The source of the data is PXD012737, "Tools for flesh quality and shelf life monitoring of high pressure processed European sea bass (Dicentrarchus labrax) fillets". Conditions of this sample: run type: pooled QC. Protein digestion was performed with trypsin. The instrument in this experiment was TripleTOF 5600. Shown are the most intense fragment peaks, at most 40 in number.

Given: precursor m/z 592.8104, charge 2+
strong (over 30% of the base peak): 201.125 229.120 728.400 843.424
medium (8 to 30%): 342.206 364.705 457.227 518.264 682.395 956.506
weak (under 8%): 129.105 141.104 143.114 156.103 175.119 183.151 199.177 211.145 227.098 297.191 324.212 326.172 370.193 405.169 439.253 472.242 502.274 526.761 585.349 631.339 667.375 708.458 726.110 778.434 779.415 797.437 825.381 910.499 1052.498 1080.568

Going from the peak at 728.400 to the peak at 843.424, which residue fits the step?
Spacing 115.024 -> aspartate (D), residue mass 115.027.

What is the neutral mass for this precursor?
By the relation M = (m/z − 1.00728) × 2, M is 1183.606 Da.

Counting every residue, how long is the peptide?
10 residues in total.

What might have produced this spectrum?
DLLDPVIEDR
Assignment confidence: 95%

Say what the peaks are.
728.400 is y6; 843.424 is y7; 229.120 is b2; 201.125 is a2; 956.506 is y8; 457.227 is b4; 342.206 is b3; 364.705 is y6^2+; 631.339 is y5; 175.119 is y1; 326.172 is LDP internal

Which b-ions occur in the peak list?
b2, b3 and b4.

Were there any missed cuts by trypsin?
None present.